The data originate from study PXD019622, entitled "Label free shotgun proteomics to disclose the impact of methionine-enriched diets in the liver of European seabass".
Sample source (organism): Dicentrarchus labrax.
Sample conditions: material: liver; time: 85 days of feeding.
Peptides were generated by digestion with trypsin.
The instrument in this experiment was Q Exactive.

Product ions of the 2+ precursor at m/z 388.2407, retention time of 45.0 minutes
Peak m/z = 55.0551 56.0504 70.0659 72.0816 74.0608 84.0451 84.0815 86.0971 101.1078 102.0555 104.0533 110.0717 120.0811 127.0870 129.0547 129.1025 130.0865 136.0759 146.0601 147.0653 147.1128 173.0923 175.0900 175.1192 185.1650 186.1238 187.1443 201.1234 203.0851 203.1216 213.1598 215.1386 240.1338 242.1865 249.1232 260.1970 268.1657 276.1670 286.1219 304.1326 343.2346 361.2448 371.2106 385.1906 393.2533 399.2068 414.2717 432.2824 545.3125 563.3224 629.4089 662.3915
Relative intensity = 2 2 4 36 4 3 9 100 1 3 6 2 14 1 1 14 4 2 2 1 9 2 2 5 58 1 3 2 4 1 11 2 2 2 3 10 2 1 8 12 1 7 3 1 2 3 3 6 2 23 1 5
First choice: LVMATLK, probability 99%
Elemental formula: C35H66N8O9S
Calculated monoisotopic mass: 774.4673 Da
Precursor error: -0.6 ppm
Bond coverage: 6 of 6
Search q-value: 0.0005
Protein: Annexin (anxa11a, A0A8C4GN54)
Position in protein: 330-336
Order not fixed by the main ion series: none
Fragment assignments: 72.0816 (V immonium); 74.0608 (T immonium); 84.0815 (K-NH3 immonium); 86.0971 (L/I immonium); 101.1078 (K immonium); 104.0533 (M immonium); 129.1025 (y1-H2O); 130.0865 (y1-NH3); 147.1128 (y1); 173.0923 (int. AT); 175.0900 (int. MA-CO); 185.1650 (a2); 187.1443 (int. TL-CO); 203.0851 (int. MA); 213.1598 (b2); 215.1386 (int. TL); 242.1865 (y2-H2O); 260.1970 (y2); 286.1219 (int. MAT-H2O); 304.1326 (int. MAT); 343.2346 (y3-H2O); 361.2448 (y3); 414.2717 (y4-H2O); 432.2824 (y4); 545.3125 (y5-H2O); 563.3224 (y5); 662.3915 (y6)